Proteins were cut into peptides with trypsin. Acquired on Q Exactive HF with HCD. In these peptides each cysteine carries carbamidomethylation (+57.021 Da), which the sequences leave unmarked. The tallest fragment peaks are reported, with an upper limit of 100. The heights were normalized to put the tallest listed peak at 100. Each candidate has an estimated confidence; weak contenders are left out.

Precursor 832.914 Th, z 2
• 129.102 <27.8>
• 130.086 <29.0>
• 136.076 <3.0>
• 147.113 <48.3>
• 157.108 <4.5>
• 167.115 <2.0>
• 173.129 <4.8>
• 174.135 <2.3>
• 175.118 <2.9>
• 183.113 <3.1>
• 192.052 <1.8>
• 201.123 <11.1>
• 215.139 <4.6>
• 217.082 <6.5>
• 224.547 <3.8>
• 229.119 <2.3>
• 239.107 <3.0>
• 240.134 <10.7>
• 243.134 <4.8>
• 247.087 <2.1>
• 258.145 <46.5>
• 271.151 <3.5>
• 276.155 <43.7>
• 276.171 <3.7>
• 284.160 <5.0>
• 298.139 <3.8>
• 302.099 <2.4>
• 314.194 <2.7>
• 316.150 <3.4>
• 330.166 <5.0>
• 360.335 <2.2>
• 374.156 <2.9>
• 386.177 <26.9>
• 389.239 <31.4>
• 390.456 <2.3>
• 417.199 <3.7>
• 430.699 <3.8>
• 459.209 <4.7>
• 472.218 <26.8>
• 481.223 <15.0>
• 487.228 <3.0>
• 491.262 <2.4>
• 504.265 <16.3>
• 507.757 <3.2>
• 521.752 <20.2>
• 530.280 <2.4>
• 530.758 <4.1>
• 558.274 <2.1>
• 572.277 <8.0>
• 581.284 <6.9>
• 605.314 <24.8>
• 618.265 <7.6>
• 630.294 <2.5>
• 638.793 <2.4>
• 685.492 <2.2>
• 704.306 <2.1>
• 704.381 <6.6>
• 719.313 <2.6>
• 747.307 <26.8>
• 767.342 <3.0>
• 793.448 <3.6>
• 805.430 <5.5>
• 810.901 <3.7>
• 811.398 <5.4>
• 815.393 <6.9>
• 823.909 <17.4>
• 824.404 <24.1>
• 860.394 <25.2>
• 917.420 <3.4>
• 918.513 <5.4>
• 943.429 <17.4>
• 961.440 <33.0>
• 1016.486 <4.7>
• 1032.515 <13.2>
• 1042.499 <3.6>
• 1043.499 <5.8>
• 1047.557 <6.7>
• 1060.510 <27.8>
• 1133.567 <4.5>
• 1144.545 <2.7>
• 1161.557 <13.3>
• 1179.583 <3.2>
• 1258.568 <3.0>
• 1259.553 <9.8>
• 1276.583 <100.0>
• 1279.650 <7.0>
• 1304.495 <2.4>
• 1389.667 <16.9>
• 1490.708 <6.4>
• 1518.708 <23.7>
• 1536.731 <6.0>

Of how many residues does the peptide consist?
14 residues.

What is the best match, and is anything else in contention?
RNDTMELTVTDIEK, almost certain

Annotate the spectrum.
| m/z | ion |
|---|---|
| 129.102 | y1-H2O |
| 130.086 | y1-NH3 |
| 147.113 | y1 |
| 173.129 | internal-TV-CO |
| 183.113 | internal-TV-H2O |
| 201.123 | internal-TV |
| 215.139 | internal-LT |
| 217.082 | internal-DT |
| 229.119 | internal-DI |
| 243.134 | internal-EL |
| 258.145 | y2-H2O |
| 271.151 | b2 |
| 276.155 | y2 |
| 298.139 | internal-VTD-H2O |
| 316.150 | internal-VTD |
| 330.166 | internal-TDI |
| 386.177 | b3 |
| 389.239 | y3 |
| 417.199 | internal-TVTD |
| 430.699 | b7^2 |
| 459.209 | internal-TDIE |
| 472.218 | b8-H2O^2 |
| 481.223 | b8^2 |
| 487.228 | b4 |
| 504.265 | y4 |
| 521.752 | b9-H2O^2 |
| 530.758 | b9^2 |
| 572.277 | b10-H2O^2 |
| 581.284 | b10^2 |
| 605.314 | y5 |
| 618.265 | b5 |
| 638.793 | b11^2 |
| 704.381 | y6 |
| 719.313 | a6 |
| 747.307 | b6 |
| 805.430 | y7 |
| 823.909 | p-H2O^2 |
| 824.404 | p-NH3^2 |
| 860.394 | b7 |
| 918.513 | y8 |
| 943.429 | b8-H2O |
| 961.440 | b8 |
| 1032.515 | a9 |
| 1042.499 | b9-H2O |
| 1047.557 | y9 |
| 1060.510 | b9 |
| 1133.567 | a10 |
| 1161.557 | b10 |
| 1258.568 | b11-H2O |
| 1259.553 | b11-NH3 |
| 1276.583 | b11 |
| 1279.650 | y11 |
| 1389.667 | b12 |
| 1490.708 | y13-H2O |
| 1518.708 | b13 |